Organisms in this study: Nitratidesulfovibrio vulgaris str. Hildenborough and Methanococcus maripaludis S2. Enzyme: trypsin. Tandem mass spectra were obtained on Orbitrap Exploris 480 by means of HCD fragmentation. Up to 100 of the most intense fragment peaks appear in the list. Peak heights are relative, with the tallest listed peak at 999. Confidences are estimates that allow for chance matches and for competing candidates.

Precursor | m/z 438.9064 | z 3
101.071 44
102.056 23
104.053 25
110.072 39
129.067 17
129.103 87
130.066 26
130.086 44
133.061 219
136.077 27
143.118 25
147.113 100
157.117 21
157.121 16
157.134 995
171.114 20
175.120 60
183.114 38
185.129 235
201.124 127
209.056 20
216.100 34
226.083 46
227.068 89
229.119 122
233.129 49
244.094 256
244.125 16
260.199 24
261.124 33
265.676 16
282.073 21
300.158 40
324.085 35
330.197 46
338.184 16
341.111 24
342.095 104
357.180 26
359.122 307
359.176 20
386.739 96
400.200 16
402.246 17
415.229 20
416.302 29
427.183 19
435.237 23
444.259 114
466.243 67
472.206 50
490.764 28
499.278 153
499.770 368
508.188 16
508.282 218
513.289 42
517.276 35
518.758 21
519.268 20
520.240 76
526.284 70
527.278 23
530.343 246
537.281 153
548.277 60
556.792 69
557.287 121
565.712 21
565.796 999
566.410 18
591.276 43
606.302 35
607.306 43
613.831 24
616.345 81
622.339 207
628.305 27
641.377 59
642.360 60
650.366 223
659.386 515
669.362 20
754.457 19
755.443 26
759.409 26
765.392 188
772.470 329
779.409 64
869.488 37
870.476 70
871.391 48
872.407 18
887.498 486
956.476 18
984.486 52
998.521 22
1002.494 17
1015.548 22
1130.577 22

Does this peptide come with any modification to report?
Negative.

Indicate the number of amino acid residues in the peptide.
Length: 11 residues.

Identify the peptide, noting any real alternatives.
ALDQDIENRLK, probability 0.99

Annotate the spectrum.
y1+ 147.113, y2+ 260.199, y3+ 416.302, y4+ 530.343, y4++ 265.676, y5+ 659.386, y5++ 330.197, y6+ 772.470, y6++ 386.739, y7+ 887.498, y8+ 1015.548, y8++ 508.282, y9+ 1130.577, y9++ 565.796, y10++ 622.339, y10+++ 415.229, b2+ 185.129, b3+ 300.158, y1-H2O+ 129.103, y1-NH3+ 130.086, y5-H2O+ 641.377, y5-NH3+ 642.360, y6-H2O+ 754.457, y6-NH3+ 755.443, y7-H2O+ 869.488, y7-NH3+ 870.476, y8-NH3+ 998.521, y8-H2O++ 499.278, y8-NH3++ 499.770, y9-H2O++ 556.792, y9-NH3++ 557.287, y10-NH3++ 613.831, a2+ 157.134, internal DQ-CO 216.100, internal DQ 244.094, internal LDQ 357.180, internal DQD 359.122, internal LDQD 472.206, Q immonium 101.071, E immonium 102.056
Probably mixed in: LDLAQYR/2 at m/z 439.74, with y1+ 175.120, b2+ 229.119, y2+ 338.184, y3+ 466.243, y4+ 537.281, y5+ 650.366, y6+ 765.392